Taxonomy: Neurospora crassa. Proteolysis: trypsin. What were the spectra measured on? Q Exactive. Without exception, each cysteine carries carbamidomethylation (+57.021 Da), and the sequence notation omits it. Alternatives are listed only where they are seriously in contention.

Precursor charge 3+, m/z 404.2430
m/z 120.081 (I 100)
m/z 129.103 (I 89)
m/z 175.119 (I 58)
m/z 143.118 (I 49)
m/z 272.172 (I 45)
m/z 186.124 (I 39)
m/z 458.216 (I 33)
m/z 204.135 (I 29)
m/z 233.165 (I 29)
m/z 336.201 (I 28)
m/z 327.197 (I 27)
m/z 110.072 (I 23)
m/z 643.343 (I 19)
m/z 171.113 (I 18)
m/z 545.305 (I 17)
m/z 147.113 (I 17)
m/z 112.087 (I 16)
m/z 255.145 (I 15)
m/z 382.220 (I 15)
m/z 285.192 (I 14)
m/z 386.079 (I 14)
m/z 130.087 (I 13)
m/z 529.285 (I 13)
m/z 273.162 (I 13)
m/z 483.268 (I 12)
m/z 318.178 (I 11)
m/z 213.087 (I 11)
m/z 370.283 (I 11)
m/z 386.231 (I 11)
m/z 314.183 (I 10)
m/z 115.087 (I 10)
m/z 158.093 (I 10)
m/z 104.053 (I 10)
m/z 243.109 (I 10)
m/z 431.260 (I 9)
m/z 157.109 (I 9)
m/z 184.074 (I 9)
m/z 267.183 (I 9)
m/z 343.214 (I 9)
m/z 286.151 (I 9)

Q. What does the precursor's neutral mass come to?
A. (m/z − 1.00728) × 3 = 1209.707 Da.

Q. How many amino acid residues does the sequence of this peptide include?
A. It contains 12 residues.

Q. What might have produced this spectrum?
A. AVGKVIPDLNGK
Match confidence: high
Lower-ranked matches: none in contention

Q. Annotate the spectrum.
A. 129.103 = y1-H2O; 130.087 = y1-NH3; 143.118 = a2; 147.113 = y1; 171.113 = b2; 186.124 = y2-H2O; 204.135 = y2; 285.192 = VGK internal; 318.178 = y3; 382.220 = b8-NH3++; 431.260 = y4; 643.343 = y6